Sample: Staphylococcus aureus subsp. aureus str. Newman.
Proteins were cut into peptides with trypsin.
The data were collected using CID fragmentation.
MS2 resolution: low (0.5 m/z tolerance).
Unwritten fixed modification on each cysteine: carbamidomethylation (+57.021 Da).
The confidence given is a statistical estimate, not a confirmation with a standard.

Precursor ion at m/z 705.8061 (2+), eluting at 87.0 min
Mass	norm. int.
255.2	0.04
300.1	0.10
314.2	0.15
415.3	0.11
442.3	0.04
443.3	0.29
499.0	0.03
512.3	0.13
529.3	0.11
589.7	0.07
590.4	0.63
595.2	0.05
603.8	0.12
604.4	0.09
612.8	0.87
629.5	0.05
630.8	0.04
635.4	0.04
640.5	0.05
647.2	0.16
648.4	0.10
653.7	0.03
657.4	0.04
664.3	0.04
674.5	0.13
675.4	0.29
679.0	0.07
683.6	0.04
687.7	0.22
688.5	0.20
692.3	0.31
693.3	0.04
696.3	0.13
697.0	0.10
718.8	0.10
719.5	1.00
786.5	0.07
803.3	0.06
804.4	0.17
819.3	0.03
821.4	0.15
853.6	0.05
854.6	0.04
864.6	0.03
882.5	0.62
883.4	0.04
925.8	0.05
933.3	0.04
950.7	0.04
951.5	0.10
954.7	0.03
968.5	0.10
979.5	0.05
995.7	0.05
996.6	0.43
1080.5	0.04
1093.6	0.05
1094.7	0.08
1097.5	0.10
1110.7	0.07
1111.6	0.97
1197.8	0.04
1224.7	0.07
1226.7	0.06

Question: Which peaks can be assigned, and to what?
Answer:
719.5: y5
1111.6: y8
612.8: y9^2+
590.4: y4
882.5: y6
996.6: y7
692.3: b6
443.3: y3
675.4: b6-NH3
804.4: b7-NH3
314.2: y2
821.4: b7
512.3: b5-NH3
529.3: b5
415.3: b4
968.5: b8
951.5: b8-NH3
697.0: prec-H2O^2+
300.1: b3
1097.5: b9
1224.7: y9
1093.6: y8-H2O
979.5: y7-NH3
693.3: b6 isotope
1080.5: b9-NH3
883.4: y6 isotope
864.6: y6-H2O
499.0: y7^2+

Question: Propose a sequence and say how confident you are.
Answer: {"DALDNYEFEER[Label:13C(6)15N(4)]": "99%"}

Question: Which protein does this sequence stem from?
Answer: Putative aldehyde dehydrogenase (SAV2122, Q99SD6), residues 116 to 126.